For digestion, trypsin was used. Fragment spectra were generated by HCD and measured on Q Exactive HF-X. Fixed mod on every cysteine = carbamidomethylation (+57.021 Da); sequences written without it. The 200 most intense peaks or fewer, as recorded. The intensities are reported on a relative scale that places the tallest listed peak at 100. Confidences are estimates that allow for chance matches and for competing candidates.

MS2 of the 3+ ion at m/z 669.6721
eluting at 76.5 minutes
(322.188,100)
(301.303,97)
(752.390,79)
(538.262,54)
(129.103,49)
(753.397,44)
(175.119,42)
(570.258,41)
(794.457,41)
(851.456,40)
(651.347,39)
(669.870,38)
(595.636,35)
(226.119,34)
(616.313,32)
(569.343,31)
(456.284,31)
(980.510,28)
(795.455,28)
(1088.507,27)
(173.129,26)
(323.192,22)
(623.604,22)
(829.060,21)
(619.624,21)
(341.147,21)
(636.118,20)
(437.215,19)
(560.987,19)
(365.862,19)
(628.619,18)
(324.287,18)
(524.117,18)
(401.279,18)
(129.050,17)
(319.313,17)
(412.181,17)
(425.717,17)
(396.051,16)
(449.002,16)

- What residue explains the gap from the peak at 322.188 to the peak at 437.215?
  Taking the difference yields 115.027, in agreement with aspartate (D), residue mass 115.027.

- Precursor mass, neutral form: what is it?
  The m/z less the proton mass (1.00728), all multiplied by 3, is 2005.994 Da.

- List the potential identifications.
    KIDVCPENAEVTLTDFR [very strong, 99%]

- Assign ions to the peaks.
  175.119: y1
322.188: y2
323.192: y2 isotope
341.147: int PEN
412.181: int PENA
437.215: y3
456.284: b4
538.262: y4
570.258: b10-17^2
616.313: b5
651.347: y5
752.390: y6
753.397: y6 isotope
851.456: y7
980.510: y8

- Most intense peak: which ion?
  The peak at m/z 322.188 comes from y2, that is, the last 2 residues (FR), charge 1+.

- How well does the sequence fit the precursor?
  Calculated m/z 669.6666 implies an error of +8.3 ppm.